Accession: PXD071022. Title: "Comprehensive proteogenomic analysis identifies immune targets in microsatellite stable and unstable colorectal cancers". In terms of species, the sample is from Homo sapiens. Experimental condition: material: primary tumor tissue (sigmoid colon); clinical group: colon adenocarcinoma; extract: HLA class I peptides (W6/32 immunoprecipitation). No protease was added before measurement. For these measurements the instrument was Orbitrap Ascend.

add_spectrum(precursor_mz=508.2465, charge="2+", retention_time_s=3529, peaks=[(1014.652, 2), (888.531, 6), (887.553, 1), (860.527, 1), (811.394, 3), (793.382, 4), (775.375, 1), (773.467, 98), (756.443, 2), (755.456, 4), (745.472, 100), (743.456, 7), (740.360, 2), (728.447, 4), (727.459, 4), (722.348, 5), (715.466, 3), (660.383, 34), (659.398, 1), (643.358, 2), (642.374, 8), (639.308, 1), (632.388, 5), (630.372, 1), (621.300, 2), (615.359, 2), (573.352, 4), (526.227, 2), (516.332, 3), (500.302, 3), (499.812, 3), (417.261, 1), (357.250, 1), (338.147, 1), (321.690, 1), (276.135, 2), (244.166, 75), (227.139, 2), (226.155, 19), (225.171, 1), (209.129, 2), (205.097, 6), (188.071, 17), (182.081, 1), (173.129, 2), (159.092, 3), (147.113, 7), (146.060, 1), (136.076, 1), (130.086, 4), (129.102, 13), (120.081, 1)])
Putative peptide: AEHSTITAW
Probability correct: 90%
Modified residues: none; Formula: C45H66N12O15; Protein match: Nicotinamide phosphoribosyltransferase (NAMPT, P43490); Residues: 245-253; Neutral mass: 1014.478 Da
Marked peaks: 159.092 = imm. W, 205.097 = y1, 276.135 = y2, 338.147 = b3, 526.227 = b5, 621.300 = b6-H2O, 639.308 = b6, 722.348 = b7-H2O, 740.360 = b7, 793.382 = b8-H2O, 811.394 = b8
Probably co-isolated: RLFVGSIPK [z=2] - 147.113 = y1, 244.166 = y2, 357.250 = y3, 417.261 = b3, 516.332 = b4, 573.352 = b5, 660.383 = b6, 773.467 = b7, 860.527 = y8